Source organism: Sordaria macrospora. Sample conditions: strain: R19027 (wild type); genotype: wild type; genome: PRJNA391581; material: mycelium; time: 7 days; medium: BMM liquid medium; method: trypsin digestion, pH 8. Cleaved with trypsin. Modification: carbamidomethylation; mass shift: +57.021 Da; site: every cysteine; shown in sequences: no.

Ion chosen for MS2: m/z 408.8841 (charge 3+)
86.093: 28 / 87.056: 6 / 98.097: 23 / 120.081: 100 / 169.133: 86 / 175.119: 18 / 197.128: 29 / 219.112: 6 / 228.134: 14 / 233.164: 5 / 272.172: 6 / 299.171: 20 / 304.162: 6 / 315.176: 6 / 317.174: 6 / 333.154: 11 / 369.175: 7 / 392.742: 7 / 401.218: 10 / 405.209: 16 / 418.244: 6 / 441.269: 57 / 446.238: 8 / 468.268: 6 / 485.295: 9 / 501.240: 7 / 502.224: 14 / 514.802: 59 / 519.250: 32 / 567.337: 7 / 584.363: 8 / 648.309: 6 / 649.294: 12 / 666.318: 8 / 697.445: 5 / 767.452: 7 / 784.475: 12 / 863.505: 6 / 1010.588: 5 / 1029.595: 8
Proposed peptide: LNAFLFNTER [0.99]
Mods: none
Share of listed intensity explained: 41%
Backbone bonds with an ion: 8 of 9
Organism: Sordaria macrospora
Precursor neutral mass: 1223.630 Da
Labelled peaks: 87.056 = N immonium | 120.081 = F immonium | 175.119 = y1 | 228.134 = b2 | 299.171 = b3 | 304.162 = y2 | 333.154 = NAF internal | 405.209 = y3 | 418.244 = a4 | 446.238 = b4 | 501.240 = y4-H2O | 502.224 = y4-NH3 | 519.250 = y4 | 648.309 = y5-H2O | 649.294 = y5-NH3 | 666.318 = y5